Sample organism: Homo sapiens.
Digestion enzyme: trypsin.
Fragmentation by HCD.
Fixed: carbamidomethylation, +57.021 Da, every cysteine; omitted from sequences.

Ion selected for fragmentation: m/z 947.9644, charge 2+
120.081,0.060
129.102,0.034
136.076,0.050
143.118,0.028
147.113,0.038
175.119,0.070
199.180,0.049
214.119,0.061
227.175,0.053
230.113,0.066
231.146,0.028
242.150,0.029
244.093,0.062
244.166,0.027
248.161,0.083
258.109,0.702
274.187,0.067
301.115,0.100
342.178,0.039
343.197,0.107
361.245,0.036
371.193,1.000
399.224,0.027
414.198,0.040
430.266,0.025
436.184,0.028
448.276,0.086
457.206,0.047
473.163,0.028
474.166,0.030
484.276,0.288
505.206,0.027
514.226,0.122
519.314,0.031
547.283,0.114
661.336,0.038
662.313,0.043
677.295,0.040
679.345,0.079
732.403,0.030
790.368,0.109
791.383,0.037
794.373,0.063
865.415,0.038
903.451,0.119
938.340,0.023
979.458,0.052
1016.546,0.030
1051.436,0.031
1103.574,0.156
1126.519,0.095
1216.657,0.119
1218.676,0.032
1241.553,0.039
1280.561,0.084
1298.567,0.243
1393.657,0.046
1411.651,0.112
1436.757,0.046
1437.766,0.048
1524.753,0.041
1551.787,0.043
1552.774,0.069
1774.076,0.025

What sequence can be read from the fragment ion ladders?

A precursor at m/z 947.9644 with charge 2+ means a neutral mass of 1893.914 Da.

Beginning at water plus a proton (19.018), read the y ions from the C-terminus:
y1 147.113: +128.095 = K
y2 248.161: +101.048 = T
y3 361.245: +113.084 = L/I
y4 448.276: +87.031 = S
y5 519.314: +71.038 = A
y6 679.345: +160.031 = C(+57.02)
y7 794.373: +115.028 = D
y8 865.415: +71.042 = A
y9 979.458: +114.043 = N
y10 1126.519: +147.061 = F
y11 1241.553: +115.034 = D
y12 1298.567: +57.014 = G
y13 1411.651: +113.084 = L/I
From the last y ion to the intact peptide (MH+): 483.27 = an open gap

The b ladder begins at 1.007 (a proton) and is read from the N-terminus:
b2 258.109: +257.102 = a gap that may be A + W, or C(+57.02) + P, or E + Q (this step gives no order)
b3 371.193: +113.084 = L/I
b4 484.276: +113.083 = L/I

Together the steps give [257.102]LLLGDFNADCASLTK, with each open stretch written as its mass. Read L as L or I.

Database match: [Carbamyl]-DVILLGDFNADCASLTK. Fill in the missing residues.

The gap of 257.102 is [Carbamyl]-DV, calculated 257.101.
Its calculated mass is 1893.914 Da, and the precursor gives 1893.914.

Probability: 99%
Ions assigned: 147.113 y1, 248.161 y2, 361.245 y3, 448.276 y4, 519.314 y5, 679.345 y6, 794.373 y7, 865.415 y8, 979.458 y9, 1126.519 y10, 1241.553 y11, 1298.567 y12, 1411.651 y13, 258.109 b2, 371.193 b3, 484.276 b4, 129.102 y1-H2O, 430.266 y4-H2O, 661.336 y6-H2O, 662.313 y6-NH3, 1280.561 y12-H2O, 230.113 a2, 343.197 a3, 199.180 int IL-CO, 227.175 int IL, 301.115 int NAD, 399.224 int LLGD, 120.081 imm(F)